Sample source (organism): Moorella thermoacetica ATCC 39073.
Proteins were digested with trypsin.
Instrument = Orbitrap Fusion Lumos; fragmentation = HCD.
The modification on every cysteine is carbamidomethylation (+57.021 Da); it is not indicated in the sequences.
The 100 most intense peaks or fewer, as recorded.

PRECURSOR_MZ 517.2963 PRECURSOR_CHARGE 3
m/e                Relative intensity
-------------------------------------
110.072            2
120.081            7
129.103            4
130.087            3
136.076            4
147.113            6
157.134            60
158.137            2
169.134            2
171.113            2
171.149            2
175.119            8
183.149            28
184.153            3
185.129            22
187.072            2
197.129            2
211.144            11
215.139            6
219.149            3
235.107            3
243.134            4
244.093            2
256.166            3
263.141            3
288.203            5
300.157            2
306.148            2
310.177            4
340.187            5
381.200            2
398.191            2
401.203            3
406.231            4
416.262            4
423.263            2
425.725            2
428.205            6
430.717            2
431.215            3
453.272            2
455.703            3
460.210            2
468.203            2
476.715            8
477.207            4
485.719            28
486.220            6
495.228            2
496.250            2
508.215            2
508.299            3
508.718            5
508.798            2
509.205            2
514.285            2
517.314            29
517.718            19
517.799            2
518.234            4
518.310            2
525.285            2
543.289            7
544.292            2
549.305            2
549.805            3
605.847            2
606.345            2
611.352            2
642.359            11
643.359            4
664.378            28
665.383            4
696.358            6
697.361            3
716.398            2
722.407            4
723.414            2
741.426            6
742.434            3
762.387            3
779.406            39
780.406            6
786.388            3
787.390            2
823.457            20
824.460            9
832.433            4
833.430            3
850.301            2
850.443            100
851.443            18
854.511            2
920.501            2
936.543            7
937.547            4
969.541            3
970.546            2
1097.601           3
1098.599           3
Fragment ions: 110.072 is H immonium | 129.103 is y1-H2O | 130.087 is y1-NH3 | 147.113 is y1 | 183.149 is a2 | 184.153 is a2 iso1 | 211.144 is b2 | 263.141 is y5-H2O++ | 340.187 is b3 | 406.231 is y4 | 453.272 is b4 | 543.289 is y5 | 544.292 is y5 iso1 | 549.305 is y11++ | 549.805 is y11++ iso1 | 605.847 is y12++ | 606.345 is y12++ iso1 | 642.359 is y6 | 643.359 is y6 iso1 | 696.358 is b7 | 697.361 is b7 iso1 | 741.426 is y7 | 742.434 is y7 iso1 | 854.511 is y8 | 969.541 is y9 | 970.546 is y9 iso1 | 1097.601 is y11 | 1098.599 is y11 iso1
Interpretation: PLELGADLVVHSATK
How sure: fairly high, 90%
PTMs: none; Molecular formula: C69H116N18O22; Calculated mass: 1548.8512 Da; Backbone bonds with an ion: 10 of 14; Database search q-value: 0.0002; Observed mass: 1548.867 Da; Order not fixed by the main ion series: P1-L2, G5-A6, S12-T14